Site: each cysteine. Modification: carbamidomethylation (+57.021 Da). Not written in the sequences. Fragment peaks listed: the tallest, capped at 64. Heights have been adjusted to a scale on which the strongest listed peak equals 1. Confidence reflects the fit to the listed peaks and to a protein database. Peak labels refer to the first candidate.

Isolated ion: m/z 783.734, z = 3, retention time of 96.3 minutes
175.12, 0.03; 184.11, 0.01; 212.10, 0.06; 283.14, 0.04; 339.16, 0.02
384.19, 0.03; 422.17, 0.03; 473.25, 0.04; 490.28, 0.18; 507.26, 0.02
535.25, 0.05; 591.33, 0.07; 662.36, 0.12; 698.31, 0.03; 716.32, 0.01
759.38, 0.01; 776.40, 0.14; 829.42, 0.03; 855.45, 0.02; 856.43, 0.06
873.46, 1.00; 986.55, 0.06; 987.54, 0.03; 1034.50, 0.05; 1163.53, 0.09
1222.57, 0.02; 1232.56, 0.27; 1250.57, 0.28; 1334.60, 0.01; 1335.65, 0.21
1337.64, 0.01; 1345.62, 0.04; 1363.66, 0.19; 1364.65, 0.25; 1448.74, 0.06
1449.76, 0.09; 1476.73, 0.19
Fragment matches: 175.12 = y1 | 184.11 = int PN-CO | 212.10 = int PN | 283.14 = int PNA | 384.19 = int PNAT | 422.17 = b3 | 473.25 = y4-NH3 | 490.28 = y4 | 507.26 = a4 | 535.25 = b4 | 591.33 = y5 | 662.36 = y6 | 759.38 = y7-NH3 | 776.40 = y7 | 855.45 = y8-H2O | 856.43 = y8-NH3 | 873.46 = y8 | 986.55 = y9 | 1034.50 = b8 | 1163.53 = b9 | 1222.57 = a10 | 1232.56 = b10-H2O | 1250.57 = b10 | 1335.65 = a11 | 1345.62 = b11-H2O | 1363.66 = b11 | 1448.74 = a12 | 1449.76 = a12 isotope | 1476.73 = b12
Sequence: (pyro)-QYFIIRDDESILPNATPFAR (prob. 99%)
Modifications: cyclisation to pyroglutamate on the N-terminus
Calculated monoisotopic mass: 2348.1801 Da
Bond coverage: 12 of 19
Observed mass: 2348.180 Da
Order not shown by the fragments: Q1-F3, I5-D8, P17-A19

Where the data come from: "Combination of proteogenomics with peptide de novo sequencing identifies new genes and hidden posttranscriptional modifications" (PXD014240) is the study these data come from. Species: Sordaria macrospora. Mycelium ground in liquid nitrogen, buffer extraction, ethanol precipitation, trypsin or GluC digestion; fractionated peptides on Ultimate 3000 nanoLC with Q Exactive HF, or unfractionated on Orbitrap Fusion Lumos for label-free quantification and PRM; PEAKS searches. Recorded for this sample: strain: R19027 (wild type); genotype: wild type; genome: PRJNA391581; material: mycelium; time: 7 days; medium: BMM liquid medium; method: trypsin digestion, pH 8. The sample was digested using trypsin.